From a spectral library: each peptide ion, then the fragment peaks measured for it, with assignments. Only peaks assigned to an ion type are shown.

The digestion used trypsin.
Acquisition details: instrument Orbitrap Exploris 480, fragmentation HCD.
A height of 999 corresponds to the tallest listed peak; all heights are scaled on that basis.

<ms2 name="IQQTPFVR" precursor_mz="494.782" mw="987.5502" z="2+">
<mass>120.0817 158.0936 175.1203 202.1196 212.1044 214.1566 217.1354 225.1248 230.1147 242.1514 245.1300 257.1262 257.1629 259.6595 274.1889 310.1842 340.1642 344.1992 358.1747 365.2078 370.2118 421.2589 429.2381 501.2852 518.3121 601.3496 602.3389 619.3605 729.4093 730.3968 747.4203 857.4703 858.4536 875.4778</mass>
<RelativeIntensity>21 14 184 15 41 49 20 128 23 282 26 41 36 111 44 15 16 19 16 20 26 45 270 97 450 26 15 333 138 143 999 24 217 149</RelativeIntensity>
<annotation>"imm(F)" "y1-NH3" "y1" "int(QT-CO)" "int(QT-H2O)" "a2" "int(PF-CO)" "b2-NH3" "int(QT)" "b2" "int(PF)" "int(QQ)" "y2-NH3" "y4++" "y2" "y5++" "int(QQT-H2O)" "int(PFV)" "int(QQT)" "y6-H2O++" "b3" "y3" "y7-H2O++" "y4-NH3" "y4" "y5-H2O" "y5-NH3" "y5" "y6-H2O" "y6-NH3" "y6" "y7-H2O" "y7-NH3" "y7"</annotation>
</ms2>
Match confidence: 0.99

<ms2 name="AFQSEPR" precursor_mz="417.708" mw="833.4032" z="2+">
<mass>120.0817 175.1201 191.1194 219.1145 255.1471 272.1736 276.1367 299.6526 373.1883 373.6805 401.2164 488.2494 598.2982 599.2822 616.3093 763.3798</mass>
<RelativeIntensity>999 103 817 147 139 714 51 238 42 25 45 592 127 307 870 36</RelativeIntensity>
<annotation>"imm(F)" "y1" "a2" "b2" "y2-NH3" "y2" "int(FQ)" "y5-H2O++" "y6-H2O++" "y6-NH3++" "y3" "y4" "y5-H2O" "y5-NH3" "y5" "y6"</annotation>
</ms2>
Match confidence: 0.99

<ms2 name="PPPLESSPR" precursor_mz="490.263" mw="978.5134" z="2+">
<mass>167.1189 175.1202 183.1504 195.1139 211.1453 255.1465 272.1721 340.1887 359.2070 393.2132 441.7401 446.2381 557.2707 575.2816 688.3677 767.4084 768.3992 785.4203 882.4729</mass>
<RelativeIntensity>76 18 84 70 52 34 14 20 10 276 999 93 12 164 160 11 14 705 218</RelativeIntensity>
<annotation>"a2" "y1" "int(PL-CO)" "b2" "int(PL)" "y2-NH3" "y2" "int(PLE)" "y3" "y7++" "y8++" "y4" "y5-H2O" "y5" "y6" "y7-H2O" "y7-NH3" "y7" "y8"</annotation>
</ms2>
Match confidence: 0.99

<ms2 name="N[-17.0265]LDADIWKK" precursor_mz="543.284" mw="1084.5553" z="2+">
<mass>129.1032 130.0873 147.1139 159.0780 159.0928 183.1141 187.0726 201.1246 211.1090 229.1196 257.1987 275.2095 300.1548 302.1000 309.1100 315.1837 326.1366 380.7233 397.1727 415.1824 438.2364 461.2899 485.7747 494.1916 495.1747 512.2023 534.7745 574.3754 671.3912 689.4032 742.4332 760.4404 857.4576 875.4678 988.5526</mass>
<RelativeIntensity>999 381 659 237 842 696 224 818 260 207 124 489 99 317 229 460 246 211 131 119 172 543 76 74 121 142 95 435 178 550 118 812 357 718 118</RelativeIntensity>
<annotation>"y1-H2O" "y1-NH3" "y1" "int(DA-CO)" "imm(W)" "a2" "int(DA)" "int(LD-CO)" "b2" "int(LD)" "y2-H2O" "y2" "int(LDA)" "int(DAD)" "b3-NH3" "int(WK)" "b3" "y6++" "b4" "int(LDAD)" "y7++" "y3" "y8-H2O++" "b5-H2O" "b5-NH3" "b5" "p-NH3++" "y4" "y5-H2O" "y5" "y6-H2O" "y6" "y7-H2O" "y7" "y8"</annotation>
</ms2>
Match confidence: 0.90